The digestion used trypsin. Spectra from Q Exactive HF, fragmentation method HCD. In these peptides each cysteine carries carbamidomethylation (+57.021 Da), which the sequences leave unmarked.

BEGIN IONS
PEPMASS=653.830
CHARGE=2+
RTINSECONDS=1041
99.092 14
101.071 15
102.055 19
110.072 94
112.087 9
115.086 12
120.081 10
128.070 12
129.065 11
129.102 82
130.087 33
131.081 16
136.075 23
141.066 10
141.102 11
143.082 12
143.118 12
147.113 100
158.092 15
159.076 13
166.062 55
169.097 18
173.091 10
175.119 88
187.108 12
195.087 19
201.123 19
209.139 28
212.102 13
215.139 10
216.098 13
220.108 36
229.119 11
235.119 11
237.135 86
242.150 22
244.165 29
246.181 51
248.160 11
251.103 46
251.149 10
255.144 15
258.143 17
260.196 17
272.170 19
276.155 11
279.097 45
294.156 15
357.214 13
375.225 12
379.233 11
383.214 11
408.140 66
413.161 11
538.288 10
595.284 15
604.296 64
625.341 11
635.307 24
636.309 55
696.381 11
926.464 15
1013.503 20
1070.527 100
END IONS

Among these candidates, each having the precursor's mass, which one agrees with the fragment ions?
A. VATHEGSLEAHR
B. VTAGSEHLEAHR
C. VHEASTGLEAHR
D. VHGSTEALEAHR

Choose D, VHGSTEALEAHR.

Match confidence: very high, 99%
Annotated peaks: imm(E) (102.055), imm(H) (110.072), imm(R-NH3) (112.087), y1-NH3 (158.092), y1 (175.119), a2 (209.139), b2 (237.135), b3 (294.156), y3 (383.214), y11-H2O(2+) (595.284), y11(2+) (604.296), y5 (625.341), y6 (696.381), y8 (926.464), y9 (1013.503), y10 (1070.527)